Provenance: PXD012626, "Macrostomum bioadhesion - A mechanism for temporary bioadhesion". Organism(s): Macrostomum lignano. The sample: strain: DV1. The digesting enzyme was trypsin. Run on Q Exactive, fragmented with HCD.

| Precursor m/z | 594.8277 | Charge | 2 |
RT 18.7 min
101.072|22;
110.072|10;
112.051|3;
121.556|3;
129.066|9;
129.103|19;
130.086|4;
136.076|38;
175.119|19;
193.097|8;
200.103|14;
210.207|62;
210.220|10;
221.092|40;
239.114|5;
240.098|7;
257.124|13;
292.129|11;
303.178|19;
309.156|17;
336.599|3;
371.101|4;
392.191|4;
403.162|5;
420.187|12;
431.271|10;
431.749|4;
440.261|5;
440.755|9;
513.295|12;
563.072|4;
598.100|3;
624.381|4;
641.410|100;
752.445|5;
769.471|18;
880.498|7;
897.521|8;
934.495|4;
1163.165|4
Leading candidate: YGAQQPLKGAR (high, 99%)
Mods: none; Molecular formula: C52H85N17O15; Calculated monoisotopic mass: 1187.6411 Da; Share of listed intensity explained: 70%; Cleavages seen: 8 of 10
Peak labels:
- imm Q, 101.072
- internal GA, 129.066
- imm Y, 136.076
- y1, 175.119
- a2, 193.097
- internal AQ, 200.103
- b2, 221.092
- internal QQ, 257.124
- b3, 292.129
- y3, 303.178
- a4, 392.191
- b4-NH3, 403.162
- b4, 420.187
- y4, 431.271
- y8-NH3++, 440.755
- y10++, 513.295
- y6-NH3, 624.381
- y6, 641.410
- y7-NH3, 752.445
- y7, 769.471
- y8-NH3, 880.498
- y8, 897.521